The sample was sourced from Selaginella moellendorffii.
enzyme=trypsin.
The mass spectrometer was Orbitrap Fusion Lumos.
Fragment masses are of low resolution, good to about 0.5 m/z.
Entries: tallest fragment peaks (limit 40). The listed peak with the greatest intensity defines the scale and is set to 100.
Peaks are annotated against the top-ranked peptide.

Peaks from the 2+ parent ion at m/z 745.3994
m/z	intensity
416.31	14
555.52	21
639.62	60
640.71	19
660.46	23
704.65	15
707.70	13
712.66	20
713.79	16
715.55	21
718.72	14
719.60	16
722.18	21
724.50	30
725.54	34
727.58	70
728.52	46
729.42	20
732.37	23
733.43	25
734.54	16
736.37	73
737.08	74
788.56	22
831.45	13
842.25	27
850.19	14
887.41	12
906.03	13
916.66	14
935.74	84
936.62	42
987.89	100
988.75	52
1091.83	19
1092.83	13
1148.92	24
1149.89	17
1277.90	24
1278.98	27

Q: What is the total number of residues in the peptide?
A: 14 amino acid residues.

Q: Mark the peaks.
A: [(416.31, "y(4)"), (660.46, "y(6)"), (788.56, "y(7)"), (935.74, "y(8)"), (1091.83, "y(10)"), (1148.92, "y(11)"), (1277.90, "y(12)"), (639.62, "y(12) 2+"), (555.52, "b(6)"), (736.37, "prec-H2O 2+"), (936.62, "y(8) isotope"), (1092.83, "y(10) isotope"), (1149.89, "y(11) isotope")]

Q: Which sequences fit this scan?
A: LVEGGVFQEDGIVK
P(correct): 0.99

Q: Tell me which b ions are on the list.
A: b6.

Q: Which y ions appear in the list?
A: y4, y6, y7, y8, y10, y11 and y12.